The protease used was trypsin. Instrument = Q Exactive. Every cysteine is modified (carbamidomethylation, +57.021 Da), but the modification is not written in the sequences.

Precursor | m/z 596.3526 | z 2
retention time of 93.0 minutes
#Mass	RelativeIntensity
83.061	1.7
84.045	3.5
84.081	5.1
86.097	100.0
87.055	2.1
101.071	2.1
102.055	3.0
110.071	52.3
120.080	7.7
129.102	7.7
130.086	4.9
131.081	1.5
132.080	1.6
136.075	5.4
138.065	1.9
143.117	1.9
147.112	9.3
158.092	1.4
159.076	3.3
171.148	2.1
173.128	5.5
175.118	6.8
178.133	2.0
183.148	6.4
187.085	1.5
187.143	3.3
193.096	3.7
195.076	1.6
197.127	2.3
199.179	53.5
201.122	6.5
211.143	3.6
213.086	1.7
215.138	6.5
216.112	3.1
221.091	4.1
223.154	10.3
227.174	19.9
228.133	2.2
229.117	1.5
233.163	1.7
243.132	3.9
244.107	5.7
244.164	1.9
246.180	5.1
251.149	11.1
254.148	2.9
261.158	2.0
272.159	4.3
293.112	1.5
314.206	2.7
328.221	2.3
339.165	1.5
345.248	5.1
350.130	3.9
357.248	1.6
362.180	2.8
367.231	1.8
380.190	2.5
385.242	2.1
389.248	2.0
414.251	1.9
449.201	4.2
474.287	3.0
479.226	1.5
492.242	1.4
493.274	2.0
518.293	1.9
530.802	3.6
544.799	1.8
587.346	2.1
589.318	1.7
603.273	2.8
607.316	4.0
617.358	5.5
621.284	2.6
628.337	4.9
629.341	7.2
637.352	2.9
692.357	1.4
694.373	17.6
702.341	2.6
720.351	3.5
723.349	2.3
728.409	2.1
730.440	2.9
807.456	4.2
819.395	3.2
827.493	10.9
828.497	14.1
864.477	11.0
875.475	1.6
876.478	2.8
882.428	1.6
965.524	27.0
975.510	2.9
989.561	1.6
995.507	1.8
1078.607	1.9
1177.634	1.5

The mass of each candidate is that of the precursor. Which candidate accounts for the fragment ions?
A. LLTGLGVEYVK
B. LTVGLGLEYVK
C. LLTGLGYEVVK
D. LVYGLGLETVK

(C)

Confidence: 99%
Peaks accounted for: 147.112 y1 +K; 246.180 y2 +V; 345.248 y3 +V; 474.287 y4 +E; 637.352 y5 +Y; 694.373 y6 +G; 807.456 y7 +L; 864.477 y8 +G; 965.524 y9 +T; 1078.607 y10 +L; 227.174 b2 +LL; 328.221 b3 +T; 385.242 b4 +G; 129.102 y1-18; 130.086 y1-17; 530.802 y10-18^2; 367.231 b4-18; 199.179 a2; 357.248 a4; 587.346 precursor-18^2; 131.081 TG-28 internal; 159.076 TG internal; 187.143 LT-28 internal; 193.096 GY-28 internal; 197.127 LT-18 internal; 201.122 EV-28 internal; 215.138 LT internal; 221.091 GY internal; 228.133 GLG internal; 229.117 EV internal; 254.148 LTG-18 internal; 272.159 LTG internal; 293.112 YE internal; 350.130 GYE internal; 449.201 GYEV internal; 84.045 immonium E-18; 84.081 immonium K-17; 86.097 immonium L/I; 102.055 immonium E; 136.075 immonium Y
Likely co-fragmented peptide: HLEINPDHPIVETLR (3+), giving 175.118 y1; 251.149 b2; 380.190 b3; 389.248 y3; 493.274 b4; 518.293 y4; 607.316 b5; 617.358 y5; 730.440 y6; 819.395 b7; 827.493 y7